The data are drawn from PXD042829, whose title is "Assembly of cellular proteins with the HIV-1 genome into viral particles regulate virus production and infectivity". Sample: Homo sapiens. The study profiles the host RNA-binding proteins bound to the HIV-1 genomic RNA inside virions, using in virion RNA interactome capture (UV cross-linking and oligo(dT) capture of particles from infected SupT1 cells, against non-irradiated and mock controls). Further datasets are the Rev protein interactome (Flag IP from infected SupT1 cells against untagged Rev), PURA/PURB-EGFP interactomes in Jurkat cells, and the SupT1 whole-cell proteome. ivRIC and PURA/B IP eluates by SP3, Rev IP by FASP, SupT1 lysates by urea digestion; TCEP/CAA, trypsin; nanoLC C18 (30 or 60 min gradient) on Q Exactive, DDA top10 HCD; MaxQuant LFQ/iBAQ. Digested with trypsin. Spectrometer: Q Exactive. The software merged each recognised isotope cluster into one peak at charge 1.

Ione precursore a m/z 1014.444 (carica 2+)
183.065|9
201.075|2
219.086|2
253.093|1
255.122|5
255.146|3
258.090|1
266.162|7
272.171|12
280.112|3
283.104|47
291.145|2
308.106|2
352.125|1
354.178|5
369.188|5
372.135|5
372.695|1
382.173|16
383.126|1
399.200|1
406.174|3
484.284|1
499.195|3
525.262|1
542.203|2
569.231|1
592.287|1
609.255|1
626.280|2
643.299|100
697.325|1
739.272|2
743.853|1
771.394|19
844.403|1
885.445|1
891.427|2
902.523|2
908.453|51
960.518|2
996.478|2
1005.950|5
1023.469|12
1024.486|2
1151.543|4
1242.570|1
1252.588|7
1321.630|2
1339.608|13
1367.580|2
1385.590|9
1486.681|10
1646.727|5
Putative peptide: NGQ[Ammonia-loss]VC[Carbamidomethyl]FSTQDHKPC[Carbamidomethyl]NPR
Match confidence: 0.40
Next best: N[Ammonia-loss]GQVC[Carbamidomethyl]FSTQDHKPC[Carbamidomethyl]NPR, 0.35
Matched peaks, assuming the first: 643.299 [y5], 908.453 [y7], 283.104 [b3], 771.394 [y6], 382.173 [b4], 1339.608 [y11], 272.171 [y2], 1023.469 [y8], 1486.681 [y12], 1385.590 [b12], 266.162 [internal-HK], 1252.588 [y10], 369.188 [y3-NH3], 354.178 [a4], 372.135 [internal-PC[Carbamidomethyl]N], 1646.727 [y13], 1151.543 [y9], 255.146 [y2-NH3], 280.112 [internal-C[Carbamidomethyl]F-CO], 891.427 [y7-NH3], 542.203 [b5], 308.106 [internal-C[Carbamidomethyl]F], 1367.580 [b12-H2O], 253.093 [internal-DH], 743.853 [y12++], 258.090 [internal-PC[Carbamidomethyl]]